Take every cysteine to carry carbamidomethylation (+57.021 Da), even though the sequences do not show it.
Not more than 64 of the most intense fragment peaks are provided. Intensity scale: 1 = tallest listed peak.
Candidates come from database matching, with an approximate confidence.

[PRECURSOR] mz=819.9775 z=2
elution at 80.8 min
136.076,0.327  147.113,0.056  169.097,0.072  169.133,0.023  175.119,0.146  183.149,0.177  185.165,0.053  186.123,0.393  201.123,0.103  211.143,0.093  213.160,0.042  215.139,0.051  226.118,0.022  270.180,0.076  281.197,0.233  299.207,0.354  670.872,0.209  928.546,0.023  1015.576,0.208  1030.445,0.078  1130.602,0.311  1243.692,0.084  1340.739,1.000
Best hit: GKLPIN[Deamidated]SEVEILGIR
Confidence: 99%
Mods: deamidation on N6
Elemental formula: C73H127N19O23
Theoretical neutral mass: 1637.9352 Da
Backbone bonds with an ion: 7 of 14
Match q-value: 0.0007
Precursor neutral mass: 1637.940 Da
Stretches of unproven order: G1-K2, E8-I14
Matched peaks: 169.10 = b2-NH3, 175.12 = y1, 183.15 = LP-CO internal, 186.12 = b2, 211.14 = LP internal, 281.20 = b3-H2O, 299.21 = b3, 670.87 = y12(2+), 928.55 = y8, 1015.58 = y9, 1130.60 = y10, 1243.69 = y11, 1340.74 = y12

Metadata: Proteolysis: trypsin. Data acquired on Q Exactive.